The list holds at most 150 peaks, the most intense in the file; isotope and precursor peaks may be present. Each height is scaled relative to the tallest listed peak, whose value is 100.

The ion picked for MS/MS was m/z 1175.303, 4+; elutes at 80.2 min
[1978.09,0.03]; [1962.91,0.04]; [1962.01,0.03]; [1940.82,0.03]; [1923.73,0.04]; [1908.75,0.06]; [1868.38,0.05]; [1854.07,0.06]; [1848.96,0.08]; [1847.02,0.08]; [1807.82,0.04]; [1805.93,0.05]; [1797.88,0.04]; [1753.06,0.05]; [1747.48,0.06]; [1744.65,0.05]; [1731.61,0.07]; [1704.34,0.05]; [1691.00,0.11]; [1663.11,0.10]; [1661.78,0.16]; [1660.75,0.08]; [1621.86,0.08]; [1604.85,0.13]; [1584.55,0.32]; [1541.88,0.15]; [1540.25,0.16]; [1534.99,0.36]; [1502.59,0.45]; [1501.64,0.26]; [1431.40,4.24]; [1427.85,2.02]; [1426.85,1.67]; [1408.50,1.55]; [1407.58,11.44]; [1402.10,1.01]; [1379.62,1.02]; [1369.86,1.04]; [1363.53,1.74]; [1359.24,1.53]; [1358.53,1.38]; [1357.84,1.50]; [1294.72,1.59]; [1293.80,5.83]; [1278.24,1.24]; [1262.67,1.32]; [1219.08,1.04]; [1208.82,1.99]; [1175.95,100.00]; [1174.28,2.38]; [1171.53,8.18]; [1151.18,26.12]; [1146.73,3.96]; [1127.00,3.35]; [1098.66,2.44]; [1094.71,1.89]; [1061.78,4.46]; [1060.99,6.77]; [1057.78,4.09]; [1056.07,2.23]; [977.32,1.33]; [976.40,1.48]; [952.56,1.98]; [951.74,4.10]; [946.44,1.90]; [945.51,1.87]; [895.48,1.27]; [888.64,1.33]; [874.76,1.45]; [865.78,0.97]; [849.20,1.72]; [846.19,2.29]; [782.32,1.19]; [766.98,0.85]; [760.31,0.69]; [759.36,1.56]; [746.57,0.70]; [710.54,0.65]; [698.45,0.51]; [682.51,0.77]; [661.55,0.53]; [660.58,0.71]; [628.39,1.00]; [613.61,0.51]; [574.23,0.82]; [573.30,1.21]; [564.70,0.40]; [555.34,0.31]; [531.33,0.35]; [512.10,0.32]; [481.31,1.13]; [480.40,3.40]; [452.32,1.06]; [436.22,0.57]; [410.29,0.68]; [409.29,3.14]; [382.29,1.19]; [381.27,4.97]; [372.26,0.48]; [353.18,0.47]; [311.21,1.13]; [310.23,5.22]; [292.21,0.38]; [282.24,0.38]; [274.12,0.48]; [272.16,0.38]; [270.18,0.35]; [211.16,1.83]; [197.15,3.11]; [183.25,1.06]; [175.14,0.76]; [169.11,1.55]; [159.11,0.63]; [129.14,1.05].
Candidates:
  VPLVAPEDLRDDVIENAPTTHTEEYSGEEKTWMWWHNFR | 90%
Chemical formula: C211H305N55O66S | Bonds covered: 17 of 38 | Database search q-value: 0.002
What each peak is: [(310.23, "b3"), (381.27, "a4"), (951.74, "y22 3+"), (480.40, "b5"), (1127.00, "y27 3+"), (409.29, "b4"), (197.15, "b2"), (1056.07, "y25 3+"), (945.51, "y6"), (1363.53, "y9"), (1426.85, "y22 2+"), (759.36, "y5"), (169.11, "a2"), (888.64, "b16 2+"), (1262.67, "y8"), (573.30, "y4"), (481.31, "b5 M+1"), (452.32, "a5"), (766.98, "b14 2+"), (682.51, "y9 2+"), (175.14, "y1"), (746.57, "y10 2+"), (760.31, "y5 M+1"), (410.29, "b4 M+1"), (710.54, "b13 2+"), (159.11, "imm. W"), (436.22, "y3")]

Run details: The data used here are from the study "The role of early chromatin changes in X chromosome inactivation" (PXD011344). Derived from Mus musculus. Recorded for this sample: strain: TX1072 female embryonic stem cell line or derived clone; material: embryonic stem cell nuclear extract; extract: anti-FLAG immunoprecipitation, on-bead digest. Peptides were generated by digestion with trypsin. Measured on Orbitrap Fusion (HCD). MS2 resolution: low (0.5 m/z tolerance).